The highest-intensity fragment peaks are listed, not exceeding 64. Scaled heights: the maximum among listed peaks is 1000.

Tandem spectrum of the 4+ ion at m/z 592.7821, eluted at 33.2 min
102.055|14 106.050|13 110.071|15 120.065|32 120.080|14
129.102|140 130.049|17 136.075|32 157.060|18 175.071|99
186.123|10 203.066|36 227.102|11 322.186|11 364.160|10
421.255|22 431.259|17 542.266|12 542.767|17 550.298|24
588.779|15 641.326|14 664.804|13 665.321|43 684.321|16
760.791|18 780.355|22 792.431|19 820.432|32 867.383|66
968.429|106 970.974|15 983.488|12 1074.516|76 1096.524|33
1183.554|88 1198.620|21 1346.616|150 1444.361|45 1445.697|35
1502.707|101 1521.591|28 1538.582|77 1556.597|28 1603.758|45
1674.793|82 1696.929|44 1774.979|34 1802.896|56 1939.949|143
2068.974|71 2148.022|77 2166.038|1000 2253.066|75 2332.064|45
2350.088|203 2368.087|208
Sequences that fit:
1) DSPEHKATGVYSKTSDDEVFR 0.99
Modifications: none; Monoisotopic mass: 2367.0979 Da; Error: +0.6 ppm; Intensity explained: 75%; Bond coverage: 19 of 20; Protein: Carboxypeptidase D (CPD, E1BLR9); Position in protein: 268-288; Species: Bos taurus; Measured neutral mass: 2367.099 Da
Peak identities: 102.055 Imm-E | 110.071 Imm-H | 120.080 Imm-F | 136.075 Imm-Y | 175.071 a2 | 203.066 b2 | 227.102 internal-PE | 322.186 y2 | 364.160 internal-PEH | 421.255 y3 | 542.266 y19++++ | 550.298 y4 | 664.804 y11-H2O++ | 665.321 y5 | 780.355 y6 | 867.383 y7 | 968.429 y8 | 1074.516 y19-H2O++ | 1096.524 y9 | 1183.554 y10 | 1346.616 y11 | 1445.697 y12 | 1502.707 y13 | 1603.758 y14 | 1674.793 y15 | 1802.896 y16 | 1939.949 y17 | 2068.974 y18 | 2148.022 y19-H2O | 2166.038 y19 | 2253.066 y20 | 2368.087 precursor

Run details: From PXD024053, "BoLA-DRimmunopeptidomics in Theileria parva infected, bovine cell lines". Sample species: Bos taurus. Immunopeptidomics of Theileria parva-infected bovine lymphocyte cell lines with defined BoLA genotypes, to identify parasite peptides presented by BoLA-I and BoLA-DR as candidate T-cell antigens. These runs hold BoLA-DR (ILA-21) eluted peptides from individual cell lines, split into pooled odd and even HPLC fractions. Digestion: none; peptides measured without protease treatment.